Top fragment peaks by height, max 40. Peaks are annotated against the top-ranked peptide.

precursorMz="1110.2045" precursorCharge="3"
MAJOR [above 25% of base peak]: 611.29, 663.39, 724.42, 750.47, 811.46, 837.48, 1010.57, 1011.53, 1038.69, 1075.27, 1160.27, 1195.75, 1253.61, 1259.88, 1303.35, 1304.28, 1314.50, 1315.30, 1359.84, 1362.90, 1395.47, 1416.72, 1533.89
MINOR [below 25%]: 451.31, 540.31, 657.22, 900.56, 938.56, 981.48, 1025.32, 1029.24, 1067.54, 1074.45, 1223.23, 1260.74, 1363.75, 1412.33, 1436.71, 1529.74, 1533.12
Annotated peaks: 451.31 -> y1 +K(tmtpro); 663.39 -> y3 +PD; 750.47 -> y4 +S; 837.48 -> y5 +S; 938.56 -> y6 +T; 900.56 -> y14²⁺; 1038.69 -> y16²⁺ +YL; 1160.27 -> y18²⁺ +GW; 1195.75 -> y19²⁺ +A; 1259.88 -> y20²⁺ +Q; 1303.35 -> y21²⁺ +S; 1359.84 -> y22²⁺ +L; 1395.47 -> y23²⁺ +A; 540.31 -> b6; 611.29 -> b7 +A; 724.42 -> b8 +L; 811.46 -> b9 +S; 1010.57 -> b11 +QA; 1067.54 -> b12 +G; 1253.61 -> b13 +W; 1416.72 -> b14 +Y; 1529.74 -> b15 +L; 1011.53 -> b11 M+1
Top candidate: (ac)-AQVAGAALSQAGWYLSDEGIEAC(cam)TSSPDK(tmtpro)
Conf.: 99%
Modifications: acetylation on the N-terminus, carbamidomethylation on C23 and a TMTpro tag on K29; Error: +0.8 ppm; Cleavages seen: 15 of 28; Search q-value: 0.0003; Protein match: Isoform 3 of Tudor domain-containing protein 3 (TDRD3, Q9H7E2-3); Position in protein: 2-30; Organism: Homo sapiens; Precursor neutral mass: 3327.592 Da; Order not shown by the fragments: A1-A6, S16-C23, P27-D28

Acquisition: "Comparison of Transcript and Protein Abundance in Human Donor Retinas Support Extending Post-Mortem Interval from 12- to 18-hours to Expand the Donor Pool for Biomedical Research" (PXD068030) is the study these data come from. Biological source: Homo sapiens. The protease here was trypsin. The measurements used Orbitrap Eclipse as the mass spectrometer and CID for fragmentation. Low-resolution MS/MS; allow 0.5 m/z on fragment masses.